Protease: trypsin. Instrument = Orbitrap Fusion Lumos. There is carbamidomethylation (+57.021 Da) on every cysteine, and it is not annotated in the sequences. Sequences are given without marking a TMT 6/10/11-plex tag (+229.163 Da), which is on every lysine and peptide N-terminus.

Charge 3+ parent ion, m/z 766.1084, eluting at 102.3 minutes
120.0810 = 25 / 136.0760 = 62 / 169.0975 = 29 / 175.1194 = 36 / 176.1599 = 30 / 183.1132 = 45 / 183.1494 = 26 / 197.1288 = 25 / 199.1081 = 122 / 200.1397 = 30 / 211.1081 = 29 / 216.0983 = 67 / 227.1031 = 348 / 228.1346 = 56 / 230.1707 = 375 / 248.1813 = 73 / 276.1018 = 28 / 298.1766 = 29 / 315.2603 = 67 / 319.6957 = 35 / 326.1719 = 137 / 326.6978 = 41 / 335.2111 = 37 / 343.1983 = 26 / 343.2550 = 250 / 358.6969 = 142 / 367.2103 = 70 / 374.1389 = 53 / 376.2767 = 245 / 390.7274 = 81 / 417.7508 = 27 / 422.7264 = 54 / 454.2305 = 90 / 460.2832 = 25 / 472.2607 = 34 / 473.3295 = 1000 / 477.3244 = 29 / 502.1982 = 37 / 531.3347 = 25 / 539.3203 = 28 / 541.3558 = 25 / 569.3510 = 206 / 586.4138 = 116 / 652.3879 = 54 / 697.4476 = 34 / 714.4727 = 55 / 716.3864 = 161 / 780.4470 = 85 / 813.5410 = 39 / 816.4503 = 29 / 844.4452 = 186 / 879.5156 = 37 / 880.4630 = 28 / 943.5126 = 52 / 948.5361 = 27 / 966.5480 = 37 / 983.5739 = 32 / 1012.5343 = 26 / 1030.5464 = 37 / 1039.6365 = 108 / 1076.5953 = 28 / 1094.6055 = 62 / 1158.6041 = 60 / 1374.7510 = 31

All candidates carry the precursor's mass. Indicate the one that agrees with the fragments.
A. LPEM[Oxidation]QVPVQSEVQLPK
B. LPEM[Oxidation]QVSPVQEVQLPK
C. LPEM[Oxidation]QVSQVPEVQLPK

Candidate C, LPEM[Oxidation]QVSQVPEVQLPK.

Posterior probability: 99%
Assigned peaks: 197.1288 (int(VP)); 199.1081 (int(PE-CO)); 200.1397 (int(QV-CO)); 216.0983 (int(SQ)); 227.1031 (int(PE)); 228.1346 (int(QV)); 230.1707 (cleaved tag); 276.1018 (int(M[Oxidation]Q)); 315.2603 (a1); 326.1719 (int(VPE)); 343.2550 (b1); 374.1389 (int(PEM[Oxidation])); 376.2767 (y1); 454.2305 (int(QVPE)); 473.3295 (y2); 502.1982 (int(PEM[Oxidation]Q)); 541.3558 (a3); 569.3510 (b3); 586.4138 (y3); 652.3879 (b4-CH4SO); 697.4476 (y4-NH3); 714.4727 (y4); 716.3864 (b4); 780.4470 (b5-CH4SO); 813.5410 (y5); 816.4503 (a5); 844.4452 (b5); 879.5156 (b6-CH4SO); 943.5126 (b6); 966.5480 (b7-CH4SO); 1012.5343 (b7-H2O); 1030.5464 (b7); 1039.6365 (y7); 1094.6055 (b8-CH4SO); 1158.6041 (b8)